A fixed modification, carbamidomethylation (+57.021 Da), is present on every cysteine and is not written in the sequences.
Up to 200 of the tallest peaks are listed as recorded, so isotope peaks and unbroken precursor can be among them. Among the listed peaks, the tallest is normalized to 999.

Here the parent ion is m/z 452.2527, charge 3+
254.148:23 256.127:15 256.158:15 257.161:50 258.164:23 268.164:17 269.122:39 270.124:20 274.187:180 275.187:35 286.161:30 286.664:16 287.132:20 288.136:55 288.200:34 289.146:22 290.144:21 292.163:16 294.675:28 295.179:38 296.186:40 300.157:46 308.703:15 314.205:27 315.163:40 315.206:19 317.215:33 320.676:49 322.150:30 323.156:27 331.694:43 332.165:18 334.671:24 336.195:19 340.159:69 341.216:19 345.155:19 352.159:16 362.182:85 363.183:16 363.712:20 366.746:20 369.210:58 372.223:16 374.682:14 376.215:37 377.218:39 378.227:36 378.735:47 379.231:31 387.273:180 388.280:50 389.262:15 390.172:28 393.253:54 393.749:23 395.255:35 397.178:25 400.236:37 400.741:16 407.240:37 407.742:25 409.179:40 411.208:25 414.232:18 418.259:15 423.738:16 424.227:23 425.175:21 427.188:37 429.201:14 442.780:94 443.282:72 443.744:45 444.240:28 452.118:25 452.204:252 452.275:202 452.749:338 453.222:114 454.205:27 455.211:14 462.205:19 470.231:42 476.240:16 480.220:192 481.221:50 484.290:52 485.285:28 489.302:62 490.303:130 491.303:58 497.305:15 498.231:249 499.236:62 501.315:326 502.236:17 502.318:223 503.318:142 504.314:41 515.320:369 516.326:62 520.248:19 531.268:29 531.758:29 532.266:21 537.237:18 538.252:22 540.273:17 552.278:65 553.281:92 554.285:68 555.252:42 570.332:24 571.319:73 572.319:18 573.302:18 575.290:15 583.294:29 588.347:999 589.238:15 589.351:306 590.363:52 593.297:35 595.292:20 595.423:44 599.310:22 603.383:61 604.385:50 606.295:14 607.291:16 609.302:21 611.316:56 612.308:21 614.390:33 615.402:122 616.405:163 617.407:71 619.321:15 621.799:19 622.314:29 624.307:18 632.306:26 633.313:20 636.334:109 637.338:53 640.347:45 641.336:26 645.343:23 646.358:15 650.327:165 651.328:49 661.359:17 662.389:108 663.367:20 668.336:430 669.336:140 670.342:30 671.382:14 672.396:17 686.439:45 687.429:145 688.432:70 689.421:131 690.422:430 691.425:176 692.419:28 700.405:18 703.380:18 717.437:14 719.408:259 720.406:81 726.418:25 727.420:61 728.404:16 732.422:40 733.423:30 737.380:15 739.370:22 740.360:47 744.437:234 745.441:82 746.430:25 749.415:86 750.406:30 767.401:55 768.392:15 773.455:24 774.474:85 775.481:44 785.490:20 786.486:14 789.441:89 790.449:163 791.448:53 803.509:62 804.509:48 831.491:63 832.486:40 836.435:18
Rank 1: THTSALGVSNLVR
P(correct): 99%
Competing matches: n/a
Precursor mass error: -0.1 ppm; Intensity explained: 39%; Cleavages seen: 9 of 12; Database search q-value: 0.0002; Protein match: Response regulator (MXAN_0732, Q1DEC5); Position in protein: 34-46; Neutral mass: 1353.736 Da; Peptide ends: one end was not made by the enzyme
Marked peaks: y2-NH3+ (257.161); y2+ (274.187); y5-NH3++ (286.161); y5-NH3++ isotope (286.664); y5++ (294.675); SNL internal (315.163); b3-H2O+ (322.150); b7++ (334.671); b3+ (340.159); ALGV internal (341.216); y7-H2O++ (363.712); y3+ (387.273); y3+ isotope (388.280); b4-H2O+ (409.179); VSNL internal (414.232); b4+ (427.188); b5-H2O+ (480.220); b5-H2O+ isotope (481.221); y4-NH3+ (484.290); b5+ (498.231); b5+ isotope (499.236); y4+ (501.315); y4+ isotope (502.318); y4+ 2nd isotope (503.318); y5-H2O+ (570.332); y5-NH3+ (571.319); y5-NH3+ isotope (572.319); y5+ (588.347); y5+ isotope (589.351); b6-H2O+ (593.297); b6+ (611.316); b7-H2O+ (650.327); b7-H2O+ isotope (651.328); b7+ (668.336); b7+ isotope (669.336); b7+ 2nd isotope (670.342); y7-H2O+ (726.418); y7-NH3+ (727.420); y7+ (744.437); y7+ isotope (745.441); b8+ (767.401); b9-H2O+ (836.435)

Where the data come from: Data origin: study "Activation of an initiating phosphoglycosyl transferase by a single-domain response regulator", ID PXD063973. Origin (species): Myxococcus xanthus DK 1622. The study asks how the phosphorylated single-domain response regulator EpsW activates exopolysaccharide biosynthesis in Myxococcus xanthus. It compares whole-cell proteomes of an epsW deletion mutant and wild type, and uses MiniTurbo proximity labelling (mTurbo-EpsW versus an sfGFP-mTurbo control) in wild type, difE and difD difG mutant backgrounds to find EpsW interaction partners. Experimental condition: strain: DK1622 background; material: cells. Enzyme used for proteolysis: trypsin. MS/MS on Orbitrap Exploris 480, fragmentation by HCD.